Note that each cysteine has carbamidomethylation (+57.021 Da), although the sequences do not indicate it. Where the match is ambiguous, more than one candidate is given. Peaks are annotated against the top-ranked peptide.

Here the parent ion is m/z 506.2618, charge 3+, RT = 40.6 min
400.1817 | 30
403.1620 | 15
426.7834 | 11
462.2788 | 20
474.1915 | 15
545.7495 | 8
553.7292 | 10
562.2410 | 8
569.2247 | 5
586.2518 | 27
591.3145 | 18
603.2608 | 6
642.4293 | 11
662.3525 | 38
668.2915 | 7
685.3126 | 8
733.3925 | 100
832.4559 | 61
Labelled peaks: 400.1817 [int(LGND)], 403.1620 [int(AEW[+15.9949])], 462.2788 [y3], 569.2247 [b6-NH3], 586.2518 [b6], 591.3145 [y4], 662.3525 [y5], 668.2915 [b7-NH3], 685.3126 [b7], 733.3925 [y6], 832.4559 [y7]
Leading candidate: DALGNDVVAAEW[+15.9949]LK (0.40)
Observed mass: 1515.764 Da

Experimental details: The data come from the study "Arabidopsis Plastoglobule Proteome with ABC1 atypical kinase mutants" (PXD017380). Organism: Arabidopsis thaliana. The sample: strain: Col-0; time: 2.5 weeks growth; medium: soil, 16 hour photoperiod. Proteins were subjected to digestion with trypsin. The peptides were measured on Q Exactive.